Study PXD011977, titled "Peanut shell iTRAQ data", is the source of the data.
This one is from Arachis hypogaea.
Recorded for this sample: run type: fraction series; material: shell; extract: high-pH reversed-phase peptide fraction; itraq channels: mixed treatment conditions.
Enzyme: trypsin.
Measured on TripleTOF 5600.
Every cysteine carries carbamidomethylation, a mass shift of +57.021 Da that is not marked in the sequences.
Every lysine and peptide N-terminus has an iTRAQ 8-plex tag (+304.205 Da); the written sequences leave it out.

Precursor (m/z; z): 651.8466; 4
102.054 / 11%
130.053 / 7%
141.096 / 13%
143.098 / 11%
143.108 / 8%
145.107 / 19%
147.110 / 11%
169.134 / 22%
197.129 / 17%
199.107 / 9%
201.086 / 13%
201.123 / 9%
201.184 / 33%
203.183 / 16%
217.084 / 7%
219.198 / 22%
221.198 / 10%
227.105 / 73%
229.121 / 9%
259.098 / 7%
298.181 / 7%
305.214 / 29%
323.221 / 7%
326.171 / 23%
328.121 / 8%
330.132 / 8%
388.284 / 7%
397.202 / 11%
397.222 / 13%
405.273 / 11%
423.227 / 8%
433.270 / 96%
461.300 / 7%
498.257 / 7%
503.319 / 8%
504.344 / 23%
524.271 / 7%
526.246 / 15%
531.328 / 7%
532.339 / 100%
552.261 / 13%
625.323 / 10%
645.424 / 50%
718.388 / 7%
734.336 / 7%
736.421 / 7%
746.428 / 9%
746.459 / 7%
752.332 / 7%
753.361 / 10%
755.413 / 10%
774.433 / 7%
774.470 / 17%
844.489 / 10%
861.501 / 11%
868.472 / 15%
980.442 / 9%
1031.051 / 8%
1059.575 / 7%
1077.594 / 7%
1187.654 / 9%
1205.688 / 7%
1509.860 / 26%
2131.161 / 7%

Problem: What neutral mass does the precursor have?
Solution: In daltons, 2603.357, from (m/z − 1.00728) × 4.

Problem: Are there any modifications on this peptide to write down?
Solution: No, none.

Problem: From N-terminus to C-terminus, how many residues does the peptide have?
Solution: The peptide is 18 residues long.

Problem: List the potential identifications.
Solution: QVLESESKPEPVEAEVEP
Assignment confidence: 99%

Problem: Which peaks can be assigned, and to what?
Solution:
Imm-E: 102.054
internal PV-CO: 169.134
internal PV: 197.129
internal EA: 201.086
internal ES: 217.084
y2-H2O: 227.105
whole tag: 305.214
y3-H2O: 326.171
internal EAE: 330.132
a1: 405.273
b1: 433.270
a2: 504.344
y5-H2O: 526.246
b2: 532.339
internal PVEAEV: 625.323
b3: 645.424
b8-H2O 2+: 746.428
y11-H2O 2+: 755.413
b4: 774.470
b5: 861.501
b10 2+: 868.472
y9-H2O: 980.442
b13 2+: 1031.051
b7-H2O: 1059.575
b7: 1077.594
b8: 1509.860

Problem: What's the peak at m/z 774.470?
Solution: The ion b4 gives the peak at m/z 774.470; it corresponds to the first 4 residues (QVLE), charge 1+.

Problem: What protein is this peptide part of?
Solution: 1,4-alpha-glucan-branching enzyme 1, chloroplastic/amyloplastic (Ahy_A06g028110, A0A445CQC8), residues 879 to 896; it is shared, with other genes numbering 1.

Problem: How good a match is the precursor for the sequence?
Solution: Theoretical m/z = 651.8521, thus error = -8.4 ppm.